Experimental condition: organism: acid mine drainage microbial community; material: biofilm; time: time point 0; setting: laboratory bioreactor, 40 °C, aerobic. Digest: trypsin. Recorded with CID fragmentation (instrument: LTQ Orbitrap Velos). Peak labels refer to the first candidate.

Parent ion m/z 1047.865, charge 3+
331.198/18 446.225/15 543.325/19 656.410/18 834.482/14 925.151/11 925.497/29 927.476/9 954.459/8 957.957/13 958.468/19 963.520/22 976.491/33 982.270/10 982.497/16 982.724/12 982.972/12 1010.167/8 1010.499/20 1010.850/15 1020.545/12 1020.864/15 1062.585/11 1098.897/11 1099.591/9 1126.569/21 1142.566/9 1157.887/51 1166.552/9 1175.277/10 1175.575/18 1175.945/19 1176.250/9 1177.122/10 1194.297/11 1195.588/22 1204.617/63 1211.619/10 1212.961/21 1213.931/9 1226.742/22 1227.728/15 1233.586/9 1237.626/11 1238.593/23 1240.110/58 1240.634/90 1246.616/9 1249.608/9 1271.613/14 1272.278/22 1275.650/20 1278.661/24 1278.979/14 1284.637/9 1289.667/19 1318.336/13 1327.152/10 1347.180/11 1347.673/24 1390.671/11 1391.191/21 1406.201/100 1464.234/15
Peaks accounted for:
* 1406.201 = b25 2+
* 1204.617 = y21 2+
* 976.491 = y26 3+
* 1347.673 = y24 2+ M+1
* 963.520 = y8
* 1126.569 = y19 2+
* 1010.499 = y27 3+ M+1
* 1289.667 = y23 2+
* 331.198 = y3
* 446.225 = y4
* 1464.234 = y26 2+
* 1347.180 = y24 2+
* 1062.585 = y9
* 1284.637 = b23 2+
* 1010.167 = y27 3+
Interpretation: ITFSDVAGVDEAKEEVFEIVEFLKDPSK (prob. 90%)
Matched intensity: 31% | Bond coverage: 11 of 27 | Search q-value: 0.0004 | Order not fixed by the main ion series: F3-S4, V6-A7, G8-V9, D10-I19, E21-L23, P26-K28